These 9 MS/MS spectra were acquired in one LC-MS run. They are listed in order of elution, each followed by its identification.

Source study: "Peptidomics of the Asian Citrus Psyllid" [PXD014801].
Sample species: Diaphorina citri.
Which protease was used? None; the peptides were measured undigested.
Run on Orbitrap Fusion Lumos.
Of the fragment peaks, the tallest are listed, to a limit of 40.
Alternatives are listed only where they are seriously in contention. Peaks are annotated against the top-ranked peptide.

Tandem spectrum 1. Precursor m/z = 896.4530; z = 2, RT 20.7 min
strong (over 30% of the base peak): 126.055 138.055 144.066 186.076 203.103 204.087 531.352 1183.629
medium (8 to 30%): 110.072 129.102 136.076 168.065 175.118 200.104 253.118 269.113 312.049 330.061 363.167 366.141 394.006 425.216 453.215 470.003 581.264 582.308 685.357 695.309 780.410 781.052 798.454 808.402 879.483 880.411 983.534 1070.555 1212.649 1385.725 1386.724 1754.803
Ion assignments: 136.076 -> imm(Y), 253.118 -> y2, 363.167 -> y3-H2O, 685.357 -> b8, 798.454 -> b9, 983.534 -> b11, 1212.649 -> b13
Likeliest peptide: KTAQGGAAIGQTQQAQYA
Posterior probability: 90%
Chemical formula: C75H122N24O27 | Cleavages seen: 5 of 17

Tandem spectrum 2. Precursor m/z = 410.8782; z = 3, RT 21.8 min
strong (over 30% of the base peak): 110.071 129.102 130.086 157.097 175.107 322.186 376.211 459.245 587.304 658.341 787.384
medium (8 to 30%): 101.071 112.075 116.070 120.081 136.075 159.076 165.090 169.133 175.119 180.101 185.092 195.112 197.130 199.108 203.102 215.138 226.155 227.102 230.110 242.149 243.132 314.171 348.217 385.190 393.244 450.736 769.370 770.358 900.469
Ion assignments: 101.071 -> imm(Q), 110.071 -> imm(H), 120.081 -> imm(F), 159.076 -> internal-TG, 175.107 -> a2, 175.119 -> y1, 185.092 -> b2-H2O, 203.102 -> b2, 215.138 -> internal-LE-CO, 242.149 -> internal-GAL, 243.132 -> internal-LE, 314.171 -> internal-ALE, 322.186 -> y2, 385.190 -> y6-H2O++, 450.736 -> y7++, 459.245 -> y3, 587.304 -> y4, 658.341 -> y5, 769.370 -> y6-H2O, 770.358 -> y6-NH3, 787.384 -> y6, 900.469 -> y7
Likeliest peptide: TTGALEAQHFR
Posterior probability: 99%
Chemical formula: C53H83N17O17 | Cleavages seen: 8 of 10

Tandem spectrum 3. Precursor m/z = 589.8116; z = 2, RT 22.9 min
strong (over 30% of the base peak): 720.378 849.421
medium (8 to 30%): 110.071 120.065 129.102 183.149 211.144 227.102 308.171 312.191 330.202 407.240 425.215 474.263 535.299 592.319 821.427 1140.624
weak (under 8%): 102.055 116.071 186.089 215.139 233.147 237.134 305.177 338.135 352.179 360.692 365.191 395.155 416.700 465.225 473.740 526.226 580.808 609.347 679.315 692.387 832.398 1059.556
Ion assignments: 102.055 -> y1-H2O, 110.071 -> imm(H), 120.065 -> y1, 183.149 -> internal-PL-CO, 186.089 -> internal-QG, 211.144 -> internal-PL, 215.139 -> y2-H2O, 227.102 -> internal-EP, 233.147 -> y2, 237.134 -> internal-VH, 308.171 -> b3, 312.191 -> y3-H2O, 330.202 -> y3, 352.179 -> b7-NH3++, 360.692 -> b7++, 365.191 -> internal-HVQ, 407.240 -> b4, 416.700 -> b8-NH3++, 425.215 -> b8++, 465.225 -> b9-NH3++, 473.740 -> b9++, 535.299 -> b5, 580.808 -> prec-H2O++, 592.319 -> b6, 692.387 -> a7, 720.378 -> b7, 821.427 -> a8, 832.398 -> b8-NH3, 849.421 -> b8, 1059.556 -> b10
Likeliest peptide: AVHVQGQEPLT
Posterior probability: 99%
Chemical formula: C51H83N15O17 | Cleavages seen: 8 of 10

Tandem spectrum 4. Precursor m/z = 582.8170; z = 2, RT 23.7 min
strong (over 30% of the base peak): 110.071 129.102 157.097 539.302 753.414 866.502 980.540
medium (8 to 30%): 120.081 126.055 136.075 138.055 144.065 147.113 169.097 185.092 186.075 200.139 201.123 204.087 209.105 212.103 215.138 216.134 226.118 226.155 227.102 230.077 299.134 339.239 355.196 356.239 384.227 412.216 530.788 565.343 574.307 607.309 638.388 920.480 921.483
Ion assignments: 129.102 -> y1-H2O, 136.075 -> imm(Y), 147.113 -> y1, 157.097 -> a2, 185.092 -> b2, 212.103 -> internal-PN, 216.134 -> internal-SK, 299.134 -> b3, 384.227 -> a4, 412.216 -> b4, 530.788 -> y9-NH3++, 539.302 -> y9++, 574.307 -> prec-NH3++, 638.388 -> y5, 753.414 -> y6, 866.502 -> y7, 980.540 -> y8
Likeliest peptide: SPNIDYSKIK
Posterior probability: 99%
Chemical formula: C52H85N13O17 | Cleavages seen: 6 of 9

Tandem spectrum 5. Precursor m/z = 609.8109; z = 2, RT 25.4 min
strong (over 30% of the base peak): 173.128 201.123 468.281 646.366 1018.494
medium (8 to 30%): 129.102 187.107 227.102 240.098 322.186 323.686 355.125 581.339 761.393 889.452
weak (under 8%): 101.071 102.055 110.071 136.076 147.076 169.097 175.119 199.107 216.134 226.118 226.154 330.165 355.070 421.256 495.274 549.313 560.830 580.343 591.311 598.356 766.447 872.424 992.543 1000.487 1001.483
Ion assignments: 101.071 -> imm(Q), 102.055 -> imm(E), 173.128 -> a2, 175.119 -> y1, 201.123 -> b2, 226.118 -> internal-PQ, 322.186 -> y2, 323.686 -> y5++, 330.165 -> b3, 421.256 -> y3, 549.313 -> y4, 646.366 -> y5, 761.393 -> y6, 872.424 -> y7-NH3, 889.452 -> y7, 1000.487 -> y8-H2O, 1001.483 -> y8-H2O M+1, 1018.494 -> y8
Likeliest peptide: TVEQDPQVFR
Posterior probability: 99%
Chemical formula: C53H83N15O18 | Cleavages seen: 8 of 9

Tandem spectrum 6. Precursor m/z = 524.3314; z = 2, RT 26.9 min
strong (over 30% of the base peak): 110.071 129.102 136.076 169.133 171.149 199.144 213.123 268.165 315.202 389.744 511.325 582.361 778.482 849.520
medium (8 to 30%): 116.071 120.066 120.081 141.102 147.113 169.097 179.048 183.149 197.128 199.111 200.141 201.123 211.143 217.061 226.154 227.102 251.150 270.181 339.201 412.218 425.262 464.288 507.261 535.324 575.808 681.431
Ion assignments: 129.102 -> y1-H2O, 141.102 -> internal-AP-CO, 147.113 -> y1, 169.097 -> internal-AP, 169.133 -> internal-PV-CO, 171.149 -> a2, 197.128 -> internal-PV, 199.144 -> b2, 200.141 -> y2-H2O, 201.123 -> y2-NH3, 268.165 -> internal-VAP, 270.181 -> b3, 315.202 -> y3, 339.201 -> internal-APVA, 389.744 -> y8++, 425.262 -> y9++, 464.288 -> internal-PVAPV, 511.325 -> y5, 582.361 -> y6, 681.431 -> y7, 778.482 -> y8, 849.520 -> y9
Likeliest peptide: VVAPVAPVPAK
Posterior probability: 99%
Chemical formula: C50H86N12O12 | Cleavages seen: 7 of 10

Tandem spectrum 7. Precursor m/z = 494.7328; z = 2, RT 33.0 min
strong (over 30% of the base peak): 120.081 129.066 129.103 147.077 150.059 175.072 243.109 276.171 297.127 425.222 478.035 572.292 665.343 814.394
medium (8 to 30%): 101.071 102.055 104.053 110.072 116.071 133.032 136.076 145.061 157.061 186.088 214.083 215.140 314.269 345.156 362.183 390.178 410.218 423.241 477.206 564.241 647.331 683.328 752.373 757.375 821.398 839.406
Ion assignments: 101.071 -> imm(Q), 104.053 -> imm(M), 120.081 -> imm(F), 145.061 -> internal-SG, 147.077 -> a2, 150.059 -> y1, 157.061 -> b2-H2O, 175.072 -> b2, 186.088 -> internal-GQ, 214.083 -> b3-H2O, 243.109 -> internal-GGQ, 276.171 -> internal-FK, 297.127 -> y2, 390.178 -> internal-GGQF, 423.241 -> internal-FKF, 425.222 -> y3, 564.241 -> b6, 572.292 -> y4, 683.328 -> y5-NH3, 757.375 -> y6, 814.394 -> y7, 821.398 -> b8-H2O, 839.406 -> b8
Likeliest peptide: SSGGQFKFM
Posterior probability: 99%
Chemical formula: C44H65N11O13S | Cleavages seen: 6 of 8

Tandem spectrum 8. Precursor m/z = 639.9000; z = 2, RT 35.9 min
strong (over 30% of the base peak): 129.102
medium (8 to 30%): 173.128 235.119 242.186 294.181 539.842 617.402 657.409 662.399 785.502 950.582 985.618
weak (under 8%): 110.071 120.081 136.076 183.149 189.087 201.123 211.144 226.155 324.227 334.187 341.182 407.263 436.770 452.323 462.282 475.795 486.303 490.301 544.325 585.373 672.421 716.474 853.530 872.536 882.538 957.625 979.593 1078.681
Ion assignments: 110.071 -> imm(H), 120.081 -> imm(F), 173.128 -> a2, 183.149 -> internal-PL-CO, 201.123 -> b2, 211.144 -> internal-PL, 226.155 -> internal-KP, 235.119 -> internal-PH, 242.186 -> internal-IK, 294.181 -> y2, 324.227 -> internal-PLI, 334.187 -> internal-PHV, 407.263 -> y3, 436.770 -> b8++, 452.323 -> internal-PLIK, 462.282 -> internal-VKPH, 475.795 -> y8++, 539.842 -> y9++, 544.325 -> internal-PHVPL, 617.402 -> y5, 657.409 -> internal-PHVPLI, 662.399 -> b6, 716.474 -> y6, 853.530 -> y7, 872.536 -> b8, 950.582 -> y8, 957.625 -> a9, 985.618 -> b9, 1078.681 -> y9
Likeliest peptide: TVKPHVPLIKF
Posterior probability: 99%
Chemical formula: C63H103N15O13 | Cleavages seen: 7 of 10

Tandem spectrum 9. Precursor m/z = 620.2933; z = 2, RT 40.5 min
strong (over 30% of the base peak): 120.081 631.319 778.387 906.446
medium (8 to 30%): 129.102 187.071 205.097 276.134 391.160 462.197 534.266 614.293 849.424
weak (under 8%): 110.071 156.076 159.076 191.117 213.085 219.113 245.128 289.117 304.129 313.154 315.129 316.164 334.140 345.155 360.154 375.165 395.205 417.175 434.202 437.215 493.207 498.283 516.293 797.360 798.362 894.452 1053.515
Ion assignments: 120.081 -> imm(F), 159.076 -> a2, 187.071 -> b2, 191.117 -> internal-AF-CO, 205.097 -> internal-FG, 219.113 -> internal-AF, 245.128 -> internal-FP, 276.134 -> internal-AFG, 316.164 -> y5++, 334.140 -> b3, 391.160 -> b4, 434.202 -> a5, 437.215 -> y3, 462.197 -> b5, 498.283 -> internal-FPPR, 534.266 -> y4, 614.293 -> y5-NH3, 631.319 -> y5, 778.387 -> y6, 849.424 -> y7, 906.446 -> y8, 1053.515 -> y9
Likeliest peptide: DAFGAFPPRFD
Posterior probability: 99%
Chemical formula: C59H78N14O16 | Cleavages seen: 7 of 10